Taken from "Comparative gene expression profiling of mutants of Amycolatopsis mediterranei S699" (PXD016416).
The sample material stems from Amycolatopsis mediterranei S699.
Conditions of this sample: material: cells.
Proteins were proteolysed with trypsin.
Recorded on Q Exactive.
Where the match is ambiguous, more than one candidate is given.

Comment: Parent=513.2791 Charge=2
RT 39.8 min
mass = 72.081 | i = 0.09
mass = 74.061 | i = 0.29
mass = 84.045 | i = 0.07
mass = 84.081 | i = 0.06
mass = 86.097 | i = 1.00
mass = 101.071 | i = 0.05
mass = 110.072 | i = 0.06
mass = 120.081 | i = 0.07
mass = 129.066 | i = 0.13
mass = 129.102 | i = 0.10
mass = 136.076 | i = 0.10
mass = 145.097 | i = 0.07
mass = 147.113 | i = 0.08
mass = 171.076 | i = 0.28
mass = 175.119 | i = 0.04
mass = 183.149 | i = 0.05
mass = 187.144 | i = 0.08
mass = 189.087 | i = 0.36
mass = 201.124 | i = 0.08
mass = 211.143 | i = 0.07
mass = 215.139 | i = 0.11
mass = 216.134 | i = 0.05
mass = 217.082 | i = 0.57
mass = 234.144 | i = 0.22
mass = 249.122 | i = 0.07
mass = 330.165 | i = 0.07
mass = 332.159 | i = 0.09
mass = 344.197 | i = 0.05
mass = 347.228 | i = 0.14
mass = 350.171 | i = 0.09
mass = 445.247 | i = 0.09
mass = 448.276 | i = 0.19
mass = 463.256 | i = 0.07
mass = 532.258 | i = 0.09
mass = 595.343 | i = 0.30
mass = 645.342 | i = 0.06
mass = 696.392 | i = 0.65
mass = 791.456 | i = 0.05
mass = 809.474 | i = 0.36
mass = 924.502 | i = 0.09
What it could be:
1. TDITFTLSK	0.99
Modifications: none
Chemical formula: C46H76N10O16
Error: -0.4 ppm
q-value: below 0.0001
Source protein: Aspartokinase (RAM_45575, A0A9R0UE65)
Location: 308-316
Species: Amycolatopsis mediterranei
Precursor neutral mass: 1024.544 Da
Order not shown by the fragments: none
Marked peaks: 74.06: a_1, 84.08: immonium K-NH3, 86.10: immonium L/I, 120.08: immonium F, 129.10: y_1-H2O, 147.11: y_1, 187.14: int. IT-CO, 189.09: a_2, 201.12: int. LS, 215.14: int. IT, 216.13: y_2-H2O, 217.08: b_2, 234.14: y_2, 249.12: int. TF, 330.17: b_3, 332.16: int. TFT-H2O, 347.23: y_3, 350.17: int. TFT, 448.28: y_4, 463.26: int. ITFT, 595.34: y_5, 696.39: y_6, 809.47: y_7, 924.50: y_8